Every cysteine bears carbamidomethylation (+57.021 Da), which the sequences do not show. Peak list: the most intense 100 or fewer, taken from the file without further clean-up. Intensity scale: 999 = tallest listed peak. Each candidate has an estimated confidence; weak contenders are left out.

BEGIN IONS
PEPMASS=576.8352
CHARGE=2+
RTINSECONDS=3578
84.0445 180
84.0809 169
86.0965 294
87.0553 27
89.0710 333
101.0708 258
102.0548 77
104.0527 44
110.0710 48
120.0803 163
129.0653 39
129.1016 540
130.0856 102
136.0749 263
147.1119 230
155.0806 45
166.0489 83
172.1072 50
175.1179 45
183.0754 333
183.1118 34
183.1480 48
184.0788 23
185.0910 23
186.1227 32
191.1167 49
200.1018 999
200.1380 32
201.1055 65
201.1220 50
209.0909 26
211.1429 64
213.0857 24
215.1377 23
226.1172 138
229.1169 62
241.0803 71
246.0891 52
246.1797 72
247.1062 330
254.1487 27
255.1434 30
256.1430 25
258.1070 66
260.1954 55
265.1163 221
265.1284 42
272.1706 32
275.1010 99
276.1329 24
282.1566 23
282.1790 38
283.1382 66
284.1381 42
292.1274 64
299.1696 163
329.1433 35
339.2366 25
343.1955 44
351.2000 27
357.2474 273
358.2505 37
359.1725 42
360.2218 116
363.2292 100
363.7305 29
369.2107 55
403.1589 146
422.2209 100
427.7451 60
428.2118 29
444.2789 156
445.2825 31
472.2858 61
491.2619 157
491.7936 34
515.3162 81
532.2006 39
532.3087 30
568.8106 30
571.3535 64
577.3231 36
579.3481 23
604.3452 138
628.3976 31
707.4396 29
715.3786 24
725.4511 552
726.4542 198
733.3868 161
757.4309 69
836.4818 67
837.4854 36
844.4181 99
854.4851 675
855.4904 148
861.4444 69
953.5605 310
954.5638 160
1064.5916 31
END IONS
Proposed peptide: AQVEPLASPLK (near certain, 99%)
Modified residues: none | Precursor mass error: +0.7 ppm | Bond coverage: 9 of 10 | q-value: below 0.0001 | Protein: Plectin b (LOC115567390, A0A671WSJ2) | Observed mass: 1151.656 Da | Order taken from the database: A1-Q2
Assignments:
b2: 200.1018
y8: 854.4851
y7: 725.4511
y1-H2O: 129.1016
b2-NH3: 183.0754
y9: 953.5605
immonium L/I: 86.0965
y3: 357.2474
immonium Q: 101.0708
y1: 147.1119
y7 iso1: 726.4542
immonium E-H2O: 84.0445
immonium K-NH3: 84.0809
b3: 299.1696
y9 iso1: 954.5638
y4: 444.2789
y8 iso1: 855.4904
y1-NH3: 130.0856
y7 2+: 363.2292
y5: 515.3162
immonium E: 102.0548
y8-H2O: 836.4818
b2 iso1: 201.1055
internal PL: 211.1429
internal VE: 229.1169
internal PLAS: 369.2107
y2: 260.1954
a2: 172.1072
internal VE-CO: 201.1220
internal PL-CO: 183.1480
internal PLA: 282.1790
y3 iso1: 358.2505
y8-H2O iso1: 837.4854
y4 iso1: 445.2825
y6: 628.3976
y10-NH3: 1064.5916
y10-H2O 2+: 532.3087
b4: 428.2118
y7-H2O: 707.4396
y7 2+ iso1: 363.7305
y3-H2O: 339.2366
internal SP: 185.0910
internal PLASPL: 579.3481
b2-NH3 iso1: 184.0788
Another precursor seems to contribute: EYQELMNVK, 2+, precursor 577.28. Ions: y2 246.1797, y3 360.2218, y4 491.2619, y5 604.3452, y6 733.3868, y7 861.4444

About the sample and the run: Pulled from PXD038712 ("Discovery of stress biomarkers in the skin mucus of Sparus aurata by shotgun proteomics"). The biological source of the sample is Sparus aurata. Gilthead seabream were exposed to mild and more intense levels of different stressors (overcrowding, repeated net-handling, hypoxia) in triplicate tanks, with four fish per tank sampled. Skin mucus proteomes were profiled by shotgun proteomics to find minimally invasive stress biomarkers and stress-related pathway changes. Recorded for this sample: material: skin mucus; treatment: hypoxia. Proteolysis: trypsin. The measurements were made on Q Exactive.